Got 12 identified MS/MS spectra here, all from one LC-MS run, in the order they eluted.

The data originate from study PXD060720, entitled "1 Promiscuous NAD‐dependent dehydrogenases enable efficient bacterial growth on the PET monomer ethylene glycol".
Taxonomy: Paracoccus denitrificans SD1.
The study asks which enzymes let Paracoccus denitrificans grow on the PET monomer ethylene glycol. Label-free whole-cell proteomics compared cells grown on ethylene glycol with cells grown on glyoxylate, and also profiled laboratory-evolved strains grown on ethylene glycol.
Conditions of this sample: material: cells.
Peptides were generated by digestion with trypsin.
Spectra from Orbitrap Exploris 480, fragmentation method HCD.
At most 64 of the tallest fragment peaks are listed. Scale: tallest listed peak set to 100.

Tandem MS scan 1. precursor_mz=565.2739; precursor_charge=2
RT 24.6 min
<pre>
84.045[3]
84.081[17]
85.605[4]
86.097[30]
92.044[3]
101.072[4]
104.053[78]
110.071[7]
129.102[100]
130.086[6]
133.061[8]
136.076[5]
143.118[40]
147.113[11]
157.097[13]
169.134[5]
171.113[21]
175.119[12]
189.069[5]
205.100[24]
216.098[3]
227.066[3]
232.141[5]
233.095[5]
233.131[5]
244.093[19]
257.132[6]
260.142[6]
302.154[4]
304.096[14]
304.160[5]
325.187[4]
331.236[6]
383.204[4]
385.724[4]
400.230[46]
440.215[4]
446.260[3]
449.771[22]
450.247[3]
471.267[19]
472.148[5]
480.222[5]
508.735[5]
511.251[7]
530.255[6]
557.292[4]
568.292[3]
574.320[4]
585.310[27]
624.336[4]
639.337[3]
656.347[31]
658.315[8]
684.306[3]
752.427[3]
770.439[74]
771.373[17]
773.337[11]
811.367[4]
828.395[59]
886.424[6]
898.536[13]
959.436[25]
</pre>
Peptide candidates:
1) GLMGDANAPAGR (0.99)
Interpreted peaks:
86.097 → immonium L/I
104.053 → immonium M
143.118 → a2
171.113 → b2
175.119 → y1
189.069 → internal MG
232.141 → y2
244.093 → internal GDA
302.154 → b3
304.096 → internal MGD
383.204 → y4-NH3
400.230 → y4
471.267 → y5
480.222 → y10++
585.310 → y6
656.347 → y7
771.373 → y8
811.367 → y9-NH3
828.395 → y9
959.436 → y10
Likely also present: TMKPVQDALK, charge 2, m/z 565.81; its peaks: y1 147.113, b2 233.095, y3 331.236, y4 446.260, y5 574.320, y7 770.439, y8 898.536

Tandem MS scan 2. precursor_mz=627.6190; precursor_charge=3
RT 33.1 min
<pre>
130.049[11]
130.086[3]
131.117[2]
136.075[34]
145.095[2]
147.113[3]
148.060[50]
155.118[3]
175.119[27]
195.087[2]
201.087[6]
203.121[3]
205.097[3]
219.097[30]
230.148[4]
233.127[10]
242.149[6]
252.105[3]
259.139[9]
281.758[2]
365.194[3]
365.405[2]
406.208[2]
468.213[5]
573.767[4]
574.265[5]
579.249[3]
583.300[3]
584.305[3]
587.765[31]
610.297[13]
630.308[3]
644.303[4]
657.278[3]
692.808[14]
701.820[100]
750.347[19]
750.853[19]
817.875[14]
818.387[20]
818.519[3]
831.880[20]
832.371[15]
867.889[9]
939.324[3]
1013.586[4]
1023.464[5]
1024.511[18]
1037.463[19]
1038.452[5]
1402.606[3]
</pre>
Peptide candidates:
1) RHELGEEGEHIDPYAE (0.90)
Interpreted peaks:
130.049 → y1-H2O
136.075 → immonium Y
148.060 → y1
201.087 → y2-H2O
219.097 → y2
579.249 → b10-NH3++
587.765 → b10++
644.303 → b11++
692.808 → b12-H2O++
701.820 → b12++
750.347 → b13++
750.853 → b13++ iso1
831.880 → b14++
1037.463 → b9

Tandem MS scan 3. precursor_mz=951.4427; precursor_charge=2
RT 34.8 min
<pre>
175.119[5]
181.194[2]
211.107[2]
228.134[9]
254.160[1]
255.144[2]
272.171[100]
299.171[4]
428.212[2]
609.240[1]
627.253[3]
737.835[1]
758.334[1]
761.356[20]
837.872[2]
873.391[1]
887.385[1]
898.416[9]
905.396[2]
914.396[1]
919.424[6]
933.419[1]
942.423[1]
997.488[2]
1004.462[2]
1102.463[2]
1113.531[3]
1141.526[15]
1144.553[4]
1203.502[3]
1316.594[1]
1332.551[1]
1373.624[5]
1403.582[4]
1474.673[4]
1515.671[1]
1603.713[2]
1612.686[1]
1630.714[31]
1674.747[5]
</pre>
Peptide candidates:
1) VQAETGGDFVHPYNDPR (0.99)
Interpreted peaks:
175.119 → y1
211.107 → b2-NH3
228.134 → b2
254.160 → y2-H2O
255.144 → y2-NH3
272.171 → y2
299.171 → b3
428.212 → b4
737.835 → y13++
758.334 → b8
761.356 → y6
837.872 → y15++
887.385 → b9-H2O
898.416 → y7
905.396 → b9
997.488 → y8
1004.462 → b10
1113.531 → a11
1141.526 → b11
1144.553 → y9
1316.594 → y11
1373.624 → y12
1474.673 → y13
1515.671 → b14
1603.713 → y14
1612.686 → b15-H2O
1630.714 → b15
1674.747 → y15

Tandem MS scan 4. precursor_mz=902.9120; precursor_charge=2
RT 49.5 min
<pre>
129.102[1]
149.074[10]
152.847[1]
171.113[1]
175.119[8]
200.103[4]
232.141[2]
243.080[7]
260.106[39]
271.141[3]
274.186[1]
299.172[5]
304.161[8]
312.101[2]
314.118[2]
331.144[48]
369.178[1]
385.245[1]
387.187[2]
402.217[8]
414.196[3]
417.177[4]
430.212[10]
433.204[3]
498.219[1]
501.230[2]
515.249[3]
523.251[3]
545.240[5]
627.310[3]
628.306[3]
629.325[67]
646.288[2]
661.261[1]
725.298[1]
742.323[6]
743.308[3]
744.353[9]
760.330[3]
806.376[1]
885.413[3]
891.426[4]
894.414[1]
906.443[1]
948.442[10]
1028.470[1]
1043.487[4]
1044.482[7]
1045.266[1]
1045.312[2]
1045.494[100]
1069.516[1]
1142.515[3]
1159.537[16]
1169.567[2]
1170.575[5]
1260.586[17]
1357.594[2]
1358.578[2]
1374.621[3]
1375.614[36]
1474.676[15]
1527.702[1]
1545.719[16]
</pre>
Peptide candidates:
1) MQAVDTNPGFDPVEER (0.99)
Interpreted peaks:
171.113 → internal AV
175.119 → y1
200.103 → internal QA
243.080 → b2-NH3
260.106 → b2
299.172 → internal QAV
304.161 → y2
314.118 → b3-NH3
331.144 → b3
387.187 → internal AVDT
402.217 → a4
414.196 → internal QAVD
417.177 → internal PGFD
430.212 → b4
433.204 → y3
515.249 → y4-NH3
523.251 → y9++
545.240 → b5
629.325 → y5
646.288 → b6
742.323 → b7-H2O
743.308 → b7-NH3
744.353 → y6
760.330 → b7
891.426 → y7
948.442 → y8
1028.470 → y9-NH3
1045.494 → y9
1142.515 → y10-NH3
1159.537 → y10
1260.586 → y11
1357.594 → y12-H2O
1358.578 → y12-NH3
1375.614 → y12
1474.676 → y13
1527.702 → y14-H2O
1545.719 → y14

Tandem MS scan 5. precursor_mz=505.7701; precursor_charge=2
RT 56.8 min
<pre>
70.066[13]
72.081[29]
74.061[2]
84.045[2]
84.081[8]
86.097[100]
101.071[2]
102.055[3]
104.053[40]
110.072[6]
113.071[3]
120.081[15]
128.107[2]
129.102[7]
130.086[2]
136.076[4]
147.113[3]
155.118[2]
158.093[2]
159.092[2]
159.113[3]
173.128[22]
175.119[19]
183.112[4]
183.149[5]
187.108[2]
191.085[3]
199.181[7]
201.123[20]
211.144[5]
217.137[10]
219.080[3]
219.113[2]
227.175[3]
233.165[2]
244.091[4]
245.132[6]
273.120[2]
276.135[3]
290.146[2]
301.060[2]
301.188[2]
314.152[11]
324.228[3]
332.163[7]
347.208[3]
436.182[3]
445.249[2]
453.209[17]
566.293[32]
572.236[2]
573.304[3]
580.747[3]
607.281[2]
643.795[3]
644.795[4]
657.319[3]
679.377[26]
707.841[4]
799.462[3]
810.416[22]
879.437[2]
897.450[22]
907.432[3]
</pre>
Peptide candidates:
1) LSMLIYDR (0.99)
Interpreted peaks:
86.097 → immonium L/I
104.053 → immonium M
136.076 → immonium Y
158.093 → y1-NH3
173.128 → a2
175.119 → y1
183.112 → b2-H2O
191.085 → internal SM-CO
199.181 → internal LI-CO
201.123 → b2
217.137 → internal ML-CO
219.080 → internal SM
227.175 → internal LI
245.132 → internal ML
273.120 → y2-NH3
290.146 → y2
314.152 → b3-H2O
332.163 → b3
436.182 → y3-NH3
445.249 → b4
453.209 → y3
566.293 → y4
679.377 → y5
810.416 → y6
879.437 → y7-H2O
897.450 → y7

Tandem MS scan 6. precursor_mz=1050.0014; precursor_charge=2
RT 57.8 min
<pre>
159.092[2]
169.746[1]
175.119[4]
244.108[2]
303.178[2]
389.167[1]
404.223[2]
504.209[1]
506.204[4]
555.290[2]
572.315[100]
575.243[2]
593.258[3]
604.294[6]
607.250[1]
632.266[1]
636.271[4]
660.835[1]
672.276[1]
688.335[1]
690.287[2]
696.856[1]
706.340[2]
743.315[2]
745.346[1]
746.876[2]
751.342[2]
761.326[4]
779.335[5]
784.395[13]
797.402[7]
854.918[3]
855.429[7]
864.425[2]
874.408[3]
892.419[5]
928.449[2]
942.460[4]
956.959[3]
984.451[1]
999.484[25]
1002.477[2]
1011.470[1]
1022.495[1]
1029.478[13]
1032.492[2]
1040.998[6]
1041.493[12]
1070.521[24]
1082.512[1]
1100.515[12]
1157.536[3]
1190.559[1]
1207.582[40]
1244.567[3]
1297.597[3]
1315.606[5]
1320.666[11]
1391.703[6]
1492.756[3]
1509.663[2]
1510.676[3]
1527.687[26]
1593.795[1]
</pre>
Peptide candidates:
1) WGFDTTAIHAGSAPDPATGAR (0.99)
Interpreted peaks:
159.092 → immonium W
175.119 → y1
244.108 → b2
303.178 → y3
389.167 → internal DTTA
404.223 → y4
506.204 → b4
555.290 → y6-NH3
572.315 → y6
604.294 → y13++
607.250 → b5
660.835 → y14++
690.287 → b6-H2O
746.876 → y16++
751.342 → a7
761.326 → b7-H2O
779.335 → b7
784.395 → y8
797.402 → y17++
854.918 → y18++
855.429 → y9
864.425 → a8
874.408 → b8-H2O
892.419 → b8
928.449 → y19++
942.460 → y10
956.959 → y20++
999.484 → y11
1011.470 → b9-H2O
1029.478 → b9
1040.998 → parent-H2O++
1041.493 → parent-NH3++
1070.521 → y12
1082.512 → b10-H2O
1100.515 → b10
1157.536 → b11
1190.559 → y13-NH3
1207.582 → y13
1244.567 → b12
1297.597 → b13-H2O
1315.606 → b13
1320.666 → y14
1391.703 → y15
1492.756 → y16
1509.663 → b15-H2O
1510.676 → b15-H2O iso1
1527.687 → b15
1593.795 → y17

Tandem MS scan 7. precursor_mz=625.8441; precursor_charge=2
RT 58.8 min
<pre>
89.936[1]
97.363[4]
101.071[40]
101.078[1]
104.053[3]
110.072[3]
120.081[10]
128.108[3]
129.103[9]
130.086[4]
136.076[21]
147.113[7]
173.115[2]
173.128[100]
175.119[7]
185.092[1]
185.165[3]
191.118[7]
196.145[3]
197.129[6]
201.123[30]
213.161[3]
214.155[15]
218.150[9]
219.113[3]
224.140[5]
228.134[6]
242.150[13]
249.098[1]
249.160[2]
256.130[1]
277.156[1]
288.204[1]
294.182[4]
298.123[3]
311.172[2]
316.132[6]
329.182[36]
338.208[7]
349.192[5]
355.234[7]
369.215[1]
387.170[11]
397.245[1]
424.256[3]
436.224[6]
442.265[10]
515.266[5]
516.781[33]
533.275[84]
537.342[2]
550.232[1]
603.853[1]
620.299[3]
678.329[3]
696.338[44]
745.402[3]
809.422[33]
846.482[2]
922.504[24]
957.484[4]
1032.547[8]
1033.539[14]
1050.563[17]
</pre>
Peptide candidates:
1) TVQLLYPSMAK (0.99)
Interpreted peaks:
101.071 → immonium Q
104.053 → immonium M
129.103 → y1-H2O
130.086 → y1-NH3
136.076 → immonium Y
147.113 → y1
173.128 → a2
185.092 → internal PS
201.123 → b2
214.155 → internal QL-CO
218.150 → y2
228.134 → internal VQ
242.150 → internal QL
249.160 → internal LY-CO
277.156 → internal LY
298.123 → internal PSM-H2O
311.172 → b3-H2O
316.132 → internal PSM
329.182 → b3
349.192 → y3
355.234 → internal QLL
387.170 → internal PSMA
424.256 → b4-H2O
436.224 → y4
442.265 → b4
515.266 → y5-H2O
516.781 → y9-H2O++
533.275 → y5
537.342 → b5-H2O
678.329 → y6-H2O
696.338 → y6
809.422 → y7
922.504 → y8
1032.547 → y9-H2O
1033.539 → b9
1050.563 → y9

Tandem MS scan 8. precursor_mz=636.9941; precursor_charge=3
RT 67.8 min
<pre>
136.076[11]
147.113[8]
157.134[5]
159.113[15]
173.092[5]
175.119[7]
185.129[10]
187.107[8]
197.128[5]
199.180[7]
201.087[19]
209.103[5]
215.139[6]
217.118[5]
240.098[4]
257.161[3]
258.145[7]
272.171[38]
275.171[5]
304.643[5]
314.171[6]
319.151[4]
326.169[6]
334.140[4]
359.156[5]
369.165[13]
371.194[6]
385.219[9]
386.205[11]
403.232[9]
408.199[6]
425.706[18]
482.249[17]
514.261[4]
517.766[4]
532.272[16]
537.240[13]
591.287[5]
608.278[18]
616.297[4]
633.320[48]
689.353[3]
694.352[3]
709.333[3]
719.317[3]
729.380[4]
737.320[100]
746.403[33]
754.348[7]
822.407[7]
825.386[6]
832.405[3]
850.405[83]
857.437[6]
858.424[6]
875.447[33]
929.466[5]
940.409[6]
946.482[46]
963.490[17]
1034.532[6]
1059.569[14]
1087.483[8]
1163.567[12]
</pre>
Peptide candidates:
1) HAQAEAEILAEITEQQK (0.99)
Interpreted peaks:
147.113 → y1
157.134 → internal LA-CO
173.092 → internal AE-CO
185.129 → internal LA
197.128 → internal IT-H2O
201.087 → internal AE
209.103 → b2
215.139 → internal IT
257.161 → y2-H2O
258.145 → y2-NH3
275.171 → y2
304.643 → b6++
314.171 → internal AEI
319.151 → b3-H2O
359.156 → internal TEQ
369.165 → b7++
385.219 → y3-H2O
386.205 → y3-NH3
403.232 → y3
408.199 → b4
425.706 → b8++
482.249 → b9++
514.261 → y4-H2O
517.766 → b10++
532.272 → y4
537.240 → b5
608.278 → b6
616.297 → y5-NH3
633.320 → y5
689.353 → b13++
719.317 → b7-H2O
729.380 → y6-NH3
737.320 → b7
746.403 → y6
822.407 → a8
850.405 → b8
857.437 → y7-H2O
858.424 → y7-NH3
875.447 → y7
946.482 → y8
963.490 → b9
1034.532 → b10
1059.569 → y9
1163.567 → b11
Likely also present: SVFDAYFGDPR, charge 2, m/z 637.30; its peaks: y1 175.119, b2 187.107, y2 272.171, y5 591.287, y6 754.348, y7 825.386, y8 940.409, y9 1087.483

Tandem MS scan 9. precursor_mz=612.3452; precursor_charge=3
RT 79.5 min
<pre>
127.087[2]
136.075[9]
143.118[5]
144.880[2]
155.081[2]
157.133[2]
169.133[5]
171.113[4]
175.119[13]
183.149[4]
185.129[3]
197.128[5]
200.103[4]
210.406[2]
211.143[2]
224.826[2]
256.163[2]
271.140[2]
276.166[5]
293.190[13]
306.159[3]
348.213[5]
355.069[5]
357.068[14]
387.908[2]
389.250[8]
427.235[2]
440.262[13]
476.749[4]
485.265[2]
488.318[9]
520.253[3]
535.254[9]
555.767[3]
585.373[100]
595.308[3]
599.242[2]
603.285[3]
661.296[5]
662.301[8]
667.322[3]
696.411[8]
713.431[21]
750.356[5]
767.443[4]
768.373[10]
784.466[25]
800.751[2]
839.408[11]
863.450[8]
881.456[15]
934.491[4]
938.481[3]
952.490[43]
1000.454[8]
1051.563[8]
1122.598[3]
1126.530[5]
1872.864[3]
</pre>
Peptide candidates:
1) IDLHGMTLAVAQPVLTR (0.99)
Interpreted peaks:
143.118 → internal AV-CO
157.133 → internal LA-CO
169.133 → internal PV-CO
171.113 → internal AV
175.119 → y1
185.129 → internal LA
197.128 → internal PV
200.103 → internal AQ
276.166 → y2
293.190 → y5++
348.213 → y6-H2O++
389.250 → y3
476.749 → b9++
488.318 → y4
585.373 → y5
667.322 → b6
696.411 → y6-NH3
713.431 → y6
750.356 → b7-H2O
767.443 → y7-NH3
768.373 → b7
784.466 → y7
863.450 → b8-H2O
881.456 → b8
934.491 → b9-H2O
952.490 → b9
1051.563 → b10
1122.598 → b11

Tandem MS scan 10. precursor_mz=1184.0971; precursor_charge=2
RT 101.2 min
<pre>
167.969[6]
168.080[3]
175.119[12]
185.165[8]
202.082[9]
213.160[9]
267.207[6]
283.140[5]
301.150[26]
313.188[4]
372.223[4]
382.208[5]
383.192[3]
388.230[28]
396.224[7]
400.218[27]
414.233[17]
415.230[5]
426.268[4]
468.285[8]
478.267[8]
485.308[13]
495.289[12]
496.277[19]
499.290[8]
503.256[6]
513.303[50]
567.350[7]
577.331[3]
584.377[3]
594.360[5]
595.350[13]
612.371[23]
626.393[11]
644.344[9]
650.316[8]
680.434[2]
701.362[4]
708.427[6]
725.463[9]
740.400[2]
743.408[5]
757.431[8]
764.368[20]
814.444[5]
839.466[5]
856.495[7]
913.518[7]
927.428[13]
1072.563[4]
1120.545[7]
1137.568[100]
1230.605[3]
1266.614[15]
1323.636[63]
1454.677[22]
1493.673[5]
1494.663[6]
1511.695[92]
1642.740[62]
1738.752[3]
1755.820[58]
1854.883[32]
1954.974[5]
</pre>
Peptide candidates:
1) LVSNVVLMGMGEPLYNFDNVR (0.99)
Interpreted peaks:
175.119 → y1
185.165 → a2
202.082 → internal SN
213.160 → b2
283.140 → internal VSN-H2O
301.150 → internal VSN
313.188 → internal NVV
388.230 → y3
396.224 → b4-H2O
400.218 → internal VSNV
414.233 → b4
426.268 → internal NVVL
485.308 → a5
495.289 → b5-H2O
496.277 → b5-NH3
503.256 → y4
513.303 → b5
584.377 → a6
594.360 → b6-H2O
595.350 → b6-NH3
612.371 → b6
708.427 → b7-NH3
725.463 → b7
764.368 → y6
839.466 → b8-NH3
856.495 → b8
913.518 → b9
927.428 → y7
1120.545 → y9-NH3
1137.568 → y9
1266.614 → y10
1323.636 → y11
1454.677 → y12
1493.673 → y13-H2O
1494.663 → y13-NH3
1511.695 → y13
1642.740 → y14
1755.820 → y15
1854.883 → y16

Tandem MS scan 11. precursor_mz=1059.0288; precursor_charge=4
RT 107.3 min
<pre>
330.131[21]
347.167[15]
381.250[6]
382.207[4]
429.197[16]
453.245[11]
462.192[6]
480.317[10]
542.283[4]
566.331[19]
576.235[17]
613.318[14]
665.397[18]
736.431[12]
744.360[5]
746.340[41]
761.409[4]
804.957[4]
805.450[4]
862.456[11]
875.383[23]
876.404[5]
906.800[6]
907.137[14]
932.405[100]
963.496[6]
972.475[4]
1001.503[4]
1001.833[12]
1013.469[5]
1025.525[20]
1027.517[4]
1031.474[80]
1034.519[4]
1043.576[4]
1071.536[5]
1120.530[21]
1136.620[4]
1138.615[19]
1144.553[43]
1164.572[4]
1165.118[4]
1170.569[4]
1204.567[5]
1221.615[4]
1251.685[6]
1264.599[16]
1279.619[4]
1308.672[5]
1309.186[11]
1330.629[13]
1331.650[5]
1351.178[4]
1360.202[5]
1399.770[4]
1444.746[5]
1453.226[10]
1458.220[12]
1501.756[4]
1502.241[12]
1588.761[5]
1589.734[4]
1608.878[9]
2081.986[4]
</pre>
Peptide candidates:
1) GQPVALVANADNAVEQRPLTILQDMGNSWIVGEGLNDGDR (0.90)
Interpreted peaks:
347.167 → y3
381.250 → internal PVAL
382.207 → b4
453.245 → b5
462.192 → y4
480.317 → internal PVALV
566.331 → b6
576.235 → y5
665.397 → b7
736.431 → b8
746.340 → y7
875.383 → y8
932.405 → y9
1013.469 → y10-H2O
1031.474 → y10
1144.553 → y11
1221.615 → b13
1330.629 → y12

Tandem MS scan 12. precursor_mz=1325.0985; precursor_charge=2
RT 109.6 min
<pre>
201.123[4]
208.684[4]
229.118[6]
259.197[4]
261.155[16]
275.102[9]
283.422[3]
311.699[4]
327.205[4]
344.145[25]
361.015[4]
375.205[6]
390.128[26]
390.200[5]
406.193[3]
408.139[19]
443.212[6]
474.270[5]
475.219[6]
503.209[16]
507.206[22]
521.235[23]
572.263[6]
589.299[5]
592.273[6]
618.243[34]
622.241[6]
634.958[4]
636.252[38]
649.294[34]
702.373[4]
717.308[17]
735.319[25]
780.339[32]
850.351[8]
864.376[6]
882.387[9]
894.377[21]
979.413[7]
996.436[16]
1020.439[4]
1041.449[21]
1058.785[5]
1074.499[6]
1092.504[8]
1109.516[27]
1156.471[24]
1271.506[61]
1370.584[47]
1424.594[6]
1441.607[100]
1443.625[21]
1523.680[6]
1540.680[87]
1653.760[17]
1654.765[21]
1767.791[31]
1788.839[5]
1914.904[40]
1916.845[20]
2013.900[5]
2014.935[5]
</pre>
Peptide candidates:
1) EYDLDVFNIVAVDDFNMGAMENK (0.99)
Interpreted peaks:
201.123 → internal DL-CO
229.118 → internal DL
261.155 → y2
275.102 → b2-H2O
327.205 → internal NIV
344.145 → internal DLD
375.205 → internal FNI
390.128 → b3-H2O
390.200 → y3
408.139 → b3
443.212 → internal DLDV
474.270 → internal VFNI
503.209 → b4-H2O
507.206 → internal YDLD
592.273 → y5
618.243 → b5-H2O
636.252 → b5
649.294 → y6
717.308 → b6-H2O
735.319 → b6
780.339 → y7
864.376 → b7-H2O
882.387 → b7
894.377 → y8
979.413 → b8-NH3
996.436 → b8
1041.449 → y9
1092.504 → b9-NH3
1109.516 → b9
1156.471 → y10
1271.506 → y11
1370.584 → y12
1424.594 → y13-NH3
1441.607 → y13
1540.680 → y14
1653.760 → y15
1654.765 → y15 iso1
1767.791 → y16